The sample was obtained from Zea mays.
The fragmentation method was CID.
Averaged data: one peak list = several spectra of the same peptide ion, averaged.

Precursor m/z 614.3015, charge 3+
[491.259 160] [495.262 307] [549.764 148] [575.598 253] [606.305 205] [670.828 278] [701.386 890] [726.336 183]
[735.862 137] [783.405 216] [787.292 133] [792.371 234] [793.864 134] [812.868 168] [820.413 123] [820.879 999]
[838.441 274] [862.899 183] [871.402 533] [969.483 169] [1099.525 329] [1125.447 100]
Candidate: VTGNEELEMHPISAWK (99%)
Modified residues: none | Formula: C81H125N21O26S | Monoisotopic mass: 1839.8825 Da | Intensity explained: 66%
Interpreted peaks:
- 491.259: y4
- 549.764: y9²⁺
- 606.305: y10²⁺
- 670.828: y11²⁺
- 701.386: y6
- 792.371: y13²⁺
- 820.879: y14²⁺
- 838.441: y7
- 862.899: y15-NH3²⁺
- 871.402: y15²⁺
- 969.483: y8